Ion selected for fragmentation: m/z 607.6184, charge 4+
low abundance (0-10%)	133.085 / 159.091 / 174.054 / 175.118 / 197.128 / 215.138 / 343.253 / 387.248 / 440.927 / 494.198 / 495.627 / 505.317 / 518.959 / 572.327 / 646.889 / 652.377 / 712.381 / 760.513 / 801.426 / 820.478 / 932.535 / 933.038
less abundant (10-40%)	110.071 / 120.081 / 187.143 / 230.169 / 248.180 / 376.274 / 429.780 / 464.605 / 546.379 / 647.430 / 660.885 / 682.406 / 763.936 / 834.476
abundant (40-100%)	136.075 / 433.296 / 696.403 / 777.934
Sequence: [+229.1629]-RK[+229.1629]DFVSEAYLITLGK[+229.1629] (prob. 0.50); else [+229.1629]-RK[+229.1629]DFVSEAYLLTLGK[+229.1629] (prob. 0.50)
Mass alone cannot separate the I and L versions.
Neutral mass: 2426.444 Da
Fragment matches (best match): y1 +K[+229.1629] = 376.274; y2 +G = 433.296; y3 +L = 546.379; y4 +T = 647.430; y5 +I = 760.513; b3 2+ +[+229.1629]-RK[+229.1629]D = 429.780; b7 2+ = 660.885; b7 3+ = 440.927; b8 2+ +A = 696.403; b8 3+ = 464.605; b9 2+ +Y = 777.934; b9 3+ = 518.959; b10 2+ +L = 834.476; b7-NH3 2+ = 652.377; b12-H2O 2+ = 932.535; int(IT-CO) = 187.143; int(IT-H2O) = 197.128; int(IT) = 215.138; F immonium = 120.081; Y immonium = 136.075; tag ion = 230.169; b12-H2O 2+ isotope = 933.038

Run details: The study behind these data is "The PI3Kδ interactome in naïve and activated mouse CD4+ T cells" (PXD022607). Biological source: Mus musculus. Conditions of this sample: material: CD4+ T cell blasts; extract: streptavidin affinity purification; mixed: p110δ-AviTag vs control pull-down, unstimulated vs TCR-stimulated. Proteins were subjected to digestion with trypsin. MS instrument: Q Exactive Plus | fragmentation: HCD.